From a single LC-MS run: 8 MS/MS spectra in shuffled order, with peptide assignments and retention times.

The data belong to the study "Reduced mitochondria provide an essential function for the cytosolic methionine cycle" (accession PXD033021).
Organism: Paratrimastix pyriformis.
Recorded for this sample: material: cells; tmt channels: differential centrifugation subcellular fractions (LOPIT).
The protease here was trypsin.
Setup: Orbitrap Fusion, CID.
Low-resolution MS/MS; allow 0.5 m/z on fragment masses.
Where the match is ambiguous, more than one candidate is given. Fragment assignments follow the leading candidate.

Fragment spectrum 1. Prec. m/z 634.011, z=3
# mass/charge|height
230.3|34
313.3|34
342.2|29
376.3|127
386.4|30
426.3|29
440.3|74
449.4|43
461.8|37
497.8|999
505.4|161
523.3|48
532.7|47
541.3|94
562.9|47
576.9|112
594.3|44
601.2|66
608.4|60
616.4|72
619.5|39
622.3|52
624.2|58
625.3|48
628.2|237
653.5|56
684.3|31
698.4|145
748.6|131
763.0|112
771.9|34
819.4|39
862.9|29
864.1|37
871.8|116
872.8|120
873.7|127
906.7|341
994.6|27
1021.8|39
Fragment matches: 376.3: y1; 505.4: y2; 748.6: y4; 819.4: y5; 906.7: y6; 386.4: b1; 653.5: b4; 440.3: b6^2; 994.6: b7; 497.8: b7^2; 541.3: b8^2; 576.9: b9^2; 698.4: b11^2; 763.0: b12^2; 616.4: y3-18; 523.3: b3-17; 628.2: prec-18^3
Shortlist: {"(tmt)-RPGIPEDSANEEK(tmt)": 0.99}
RT (min): 54.8

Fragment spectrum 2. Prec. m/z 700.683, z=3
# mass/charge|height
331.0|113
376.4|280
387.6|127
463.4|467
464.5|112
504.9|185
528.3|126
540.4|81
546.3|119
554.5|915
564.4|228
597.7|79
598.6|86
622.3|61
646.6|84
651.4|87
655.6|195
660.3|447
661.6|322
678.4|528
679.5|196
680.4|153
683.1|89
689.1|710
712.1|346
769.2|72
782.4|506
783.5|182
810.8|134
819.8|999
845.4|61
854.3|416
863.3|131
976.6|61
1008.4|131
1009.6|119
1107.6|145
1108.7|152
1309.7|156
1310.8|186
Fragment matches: 376.4: y1; 463.4: y2; 564.4: y3; 678.4: y4; 660.3: y10^2; 622.3: b3; 782.4: b4; 1008.4: b6; 504.9: b6^2; 1107.6: b7; 554.5: b7^2; 597.7: b8^2; 1309.7: b9; 655.6: b9^2; 712.1: b10^2; 769.2: b11^2; 819.8: b12^2; 863.3: b13^2; 976.6: y7-17; 646.6: b9-18^2; 854.3: b13-18^2; 464.5: y2 iso1; 679.5: y4 iso1; 783.5: b4 iso1
Shortlist: {"(tmt)-DNYC(cam)PEVSDINTSK(tmt)": 0.99}
RT (min): 86.6

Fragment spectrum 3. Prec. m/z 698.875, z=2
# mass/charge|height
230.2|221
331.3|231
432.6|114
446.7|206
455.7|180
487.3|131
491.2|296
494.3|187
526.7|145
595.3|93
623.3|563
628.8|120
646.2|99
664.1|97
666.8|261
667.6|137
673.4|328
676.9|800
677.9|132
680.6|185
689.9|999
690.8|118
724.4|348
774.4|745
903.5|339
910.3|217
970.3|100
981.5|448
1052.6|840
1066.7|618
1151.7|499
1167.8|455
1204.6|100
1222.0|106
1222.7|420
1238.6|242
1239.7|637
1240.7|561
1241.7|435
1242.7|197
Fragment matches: 487.3: y5; 673.4: y6; 774.4: y7; 903.5: y8; 1066.7: y9; 331.3: b1; 494.3: b2; 623.3: b3; 724.4: b4; 981.5: b6; 1052.6: b7; 1151.7: b8; 1222.7: b9; 1204.6: b9-18; 595.3: a3; 689.9: prec-18^2
Shortlist: {"(tmt)-TYETWAAVAR": 0.99}
RT (min): 89.3

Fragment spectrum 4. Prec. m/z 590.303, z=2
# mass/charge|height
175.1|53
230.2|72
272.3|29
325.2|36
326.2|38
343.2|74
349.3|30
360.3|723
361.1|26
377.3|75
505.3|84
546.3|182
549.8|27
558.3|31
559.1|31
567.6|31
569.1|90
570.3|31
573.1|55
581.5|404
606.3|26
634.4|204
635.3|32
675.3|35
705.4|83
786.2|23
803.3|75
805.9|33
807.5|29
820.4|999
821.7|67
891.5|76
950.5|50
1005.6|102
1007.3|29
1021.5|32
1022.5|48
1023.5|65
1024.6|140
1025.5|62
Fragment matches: 175.1: y1; 360.3: y3; 546.3: y5; 675.3: y6; 377.3: b1; 505.3: b2; 634.4: b3; 705.4: b4; 820.4: b5; 891.5: b6; 1005.6: b7; 343.2: y3-17; 349.3: a1; 606.3: a3; 581.5: prec-18^2; 361.1: y3 iso1; 635.3: b3 iso1
Shortlist: {"(tmt)-FQEADANR": 0.99}
RT (min): 48.9

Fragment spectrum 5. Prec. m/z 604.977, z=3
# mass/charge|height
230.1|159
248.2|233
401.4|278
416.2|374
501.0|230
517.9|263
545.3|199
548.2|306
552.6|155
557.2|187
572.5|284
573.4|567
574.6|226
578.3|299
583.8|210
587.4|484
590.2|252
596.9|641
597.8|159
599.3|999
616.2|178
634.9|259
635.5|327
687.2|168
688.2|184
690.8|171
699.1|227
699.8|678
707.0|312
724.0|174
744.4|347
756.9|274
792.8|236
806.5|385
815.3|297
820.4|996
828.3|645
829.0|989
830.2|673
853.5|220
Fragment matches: 401.4: y3; 557.2: y4; 634.9: y14^2; 699.8: y15^2; 756.9: y16^2; 416.2: b2; 545.3: b3; 616.2: b4; 687.2: b5; 744.4: b6; 815.3: b7; 501.0: b9^2; 707.0: b14^2; 820.4: b16^2; 853.5: y9-17
Shortlist: {"(tmt)-ADEAAGAQGGAAGRPER": 0.99}
RT (min): 35.0

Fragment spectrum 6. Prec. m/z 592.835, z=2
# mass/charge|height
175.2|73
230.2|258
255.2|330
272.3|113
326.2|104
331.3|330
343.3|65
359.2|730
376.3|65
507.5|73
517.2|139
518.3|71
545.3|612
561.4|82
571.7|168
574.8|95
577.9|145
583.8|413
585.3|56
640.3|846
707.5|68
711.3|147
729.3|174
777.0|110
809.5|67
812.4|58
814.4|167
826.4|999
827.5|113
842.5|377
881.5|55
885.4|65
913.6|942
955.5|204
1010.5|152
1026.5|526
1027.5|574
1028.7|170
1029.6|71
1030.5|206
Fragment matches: 175.2: y1; 272.3: y2; 343.3: y3; 640.3: y6; 826.4: y7; 359.2: b1; 545.3: b2; 729.3: b4; 842.5: b5; 913.6: b6; 1010.5: b7; 255.2: y2-17; 326.2: y3-17; 809.5: y7-17; 331.3: a1; 517.2: a2; 814.4: a5; 885.4: a6; 583.8: prec-18^2; 827.5: y7 iso1
Shortlist: {"(tmt)-EWPSIAPR": 0.99}
RT (min): 90.6

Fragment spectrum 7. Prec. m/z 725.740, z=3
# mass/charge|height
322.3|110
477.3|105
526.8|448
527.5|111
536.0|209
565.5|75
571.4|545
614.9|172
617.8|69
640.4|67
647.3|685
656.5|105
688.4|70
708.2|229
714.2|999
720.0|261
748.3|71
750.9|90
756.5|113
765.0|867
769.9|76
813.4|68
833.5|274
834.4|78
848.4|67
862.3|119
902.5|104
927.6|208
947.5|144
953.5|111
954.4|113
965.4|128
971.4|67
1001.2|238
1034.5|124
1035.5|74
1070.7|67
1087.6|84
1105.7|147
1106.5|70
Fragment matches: 322.3: y2; 647.3: y5; 833.5: y6; 947.5: y7; 1034.5: y8; 1105.7: y9; 656.5: b4; 971.4: b7; 1070.7: b8; 536.0: b8^2; 571.4: b9^2; 614.9: b10^2; 765.0: b12^2; 813.4: b13^2; 927.6: b15^2; 1001.2: b16^2; 1087.6: y9-18; 953.5: b7-18; 526.8: b8-18^2; 720.0: prec-18^3; 834.4: y6 iso1; 1035.5: y8 iso1; 1106.5: y9 iso1
Shortlist: {"(tmt)-TLLVIDSVASNWPDLFR": 0.99}
RT (min): 179.4

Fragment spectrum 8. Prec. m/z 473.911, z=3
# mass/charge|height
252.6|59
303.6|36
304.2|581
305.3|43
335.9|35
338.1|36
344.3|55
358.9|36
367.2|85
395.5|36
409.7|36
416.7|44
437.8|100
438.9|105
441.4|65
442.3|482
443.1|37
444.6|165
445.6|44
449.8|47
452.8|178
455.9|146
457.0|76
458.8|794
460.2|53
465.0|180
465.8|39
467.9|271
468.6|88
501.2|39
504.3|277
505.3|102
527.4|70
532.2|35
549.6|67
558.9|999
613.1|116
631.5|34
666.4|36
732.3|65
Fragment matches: 304.2: y2; 532.2: y4; 732.3: y6; 458.8: y8^2; 527.4: y9^2; 367.2: b1; 504.3: b2; 444.6: b6^2; 558.9: b8^2; 467.9: prec-18^3; 505.3: b2 iso1
Shortlist: {"(tmt)-HHPSEALDER": 0.99}
RT (min): 29.2